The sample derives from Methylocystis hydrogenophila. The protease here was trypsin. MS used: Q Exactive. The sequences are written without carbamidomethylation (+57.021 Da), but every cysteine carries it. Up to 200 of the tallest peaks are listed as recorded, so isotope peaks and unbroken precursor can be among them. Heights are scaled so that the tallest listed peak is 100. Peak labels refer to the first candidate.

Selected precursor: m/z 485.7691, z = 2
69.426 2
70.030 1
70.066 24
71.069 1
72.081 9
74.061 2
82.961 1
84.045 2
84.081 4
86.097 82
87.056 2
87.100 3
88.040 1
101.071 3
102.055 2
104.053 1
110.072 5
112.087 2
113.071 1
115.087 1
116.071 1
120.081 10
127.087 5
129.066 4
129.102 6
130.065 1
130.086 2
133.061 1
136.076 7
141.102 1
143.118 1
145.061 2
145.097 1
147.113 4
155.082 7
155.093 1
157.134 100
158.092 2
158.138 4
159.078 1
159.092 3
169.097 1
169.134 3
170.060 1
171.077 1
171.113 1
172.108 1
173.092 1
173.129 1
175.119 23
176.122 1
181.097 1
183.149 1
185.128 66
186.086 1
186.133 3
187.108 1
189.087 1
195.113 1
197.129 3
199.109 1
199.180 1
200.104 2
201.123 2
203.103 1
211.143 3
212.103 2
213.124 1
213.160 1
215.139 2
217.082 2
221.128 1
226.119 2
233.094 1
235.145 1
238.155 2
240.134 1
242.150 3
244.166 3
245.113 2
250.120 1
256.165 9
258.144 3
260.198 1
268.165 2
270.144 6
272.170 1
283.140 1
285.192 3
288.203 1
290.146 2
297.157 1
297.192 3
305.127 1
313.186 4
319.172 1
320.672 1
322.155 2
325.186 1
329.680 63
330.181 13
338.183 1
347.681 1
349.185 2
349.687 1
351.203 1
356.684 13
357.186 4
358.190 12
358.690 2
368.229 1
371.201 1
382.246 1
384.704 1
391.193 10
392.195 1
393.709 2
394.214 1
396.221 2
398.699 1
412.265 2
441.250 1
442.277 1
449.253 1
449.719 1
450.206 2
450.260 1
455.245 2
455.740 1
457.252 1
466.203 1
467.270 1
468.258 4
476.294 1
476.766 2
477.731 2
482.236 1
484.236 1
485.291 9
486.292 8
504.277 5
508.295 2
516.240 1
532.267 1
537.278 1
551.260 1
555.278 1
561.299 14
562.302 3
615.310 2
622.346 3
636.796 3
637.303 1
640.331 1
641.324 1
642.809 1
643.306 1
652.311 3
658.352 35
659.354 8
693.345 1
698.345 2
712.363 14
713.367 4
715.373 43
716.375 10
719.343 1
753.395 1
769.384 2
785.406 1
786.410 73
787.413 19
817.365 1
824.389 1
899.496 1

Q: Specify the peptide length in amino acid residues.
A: Length: 10 residues.

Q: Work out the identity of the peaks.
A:
m/z 175.12: y1
m/z 290.15: y2
m/z 391.19: y3
m/z 504.28: y4
m/z 561.30: y5
m/z 658.35: y6
m/z 329.68: y6++
m/z 715.37: y7
m/z 358.19: y7++
m/z 786.41: y8
m/z 393.71: y8++
m/z 899.50: y9
m/z 185.13: b2
m/z 256.17: b3
m/z 313.19: b4
m/z 158.09: y1-NH3
m/z 641.32: y6-NH3
m/z 320.67: y6-H2O++
m/z 698.35: y7-NH3
m/z 349.19: y7-H2O++
m/z 769.38: y8-NH3
m/z 384.70: y8-H2O++
m/z 441.25: y9-H2O++
m/z 238.16: b3-H2O
m/z 449.25: b6-H2O
m/z 157.13: a2
m/z 285.19: a4
m/z 476.77: prec-H2O++
m/z 101.07: int AG-CO
m/z 127.09: int GP-CO
m/z 129.07: int AG
m/z 143.12: int GL-CO
m/z 155.08: int GP
m/z 171.11: int GL
m/z 189.09: int TD-CO
m/z 197.13: int LT-H2O
m/z 212.10: int GPG
m/z 215.14: int LT
m/z 217.08: int TD
m/z 226.12: int AGP
m/z 242.15: int LAG
m/z 268.17: int PGL
m/z 283.14: int AGPG
m/z 325.19: int GPGL
m/z 70.07: immonium P
m/z 74.06: immonium T
m/z 86.10: immonium L/I
m/z 88.04: immonium D
m/z 112.09: immonium R-NH3
m/z 71.07: immonium P iso1
m/z 87.10: immonium L/I iso1
m/z 158.14: a2 iso1
m/z 176.12: y1 iso1
m/z 186.13: b2 iso1
m/z 330.18: y6++ iso1
m/z 349.69: y7-H2O++ iso1
m/z 358.69: y7++ iso1
m/z 392.20: y3 iso1
m/z 394.21: y8++ iso1
m/z 562.30: y5 iso1
m/z 659.35: y6 iso1
m/z 716.38: y7 iso1
m/z 787.41: y8 iso1

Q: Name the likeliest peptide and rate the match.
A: ALAGPGLTDR
Match confidence: 99%
Other possibilities: none in contention

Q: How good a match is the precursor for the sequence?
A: theoretical_mz=485.7694; error=-0.7 ppm.

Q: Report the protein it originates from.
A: P-type Cu(2+) transporter (EHO51_02000, A0A3G8M3M1, Methylocystis rosea), residues 122 to 131.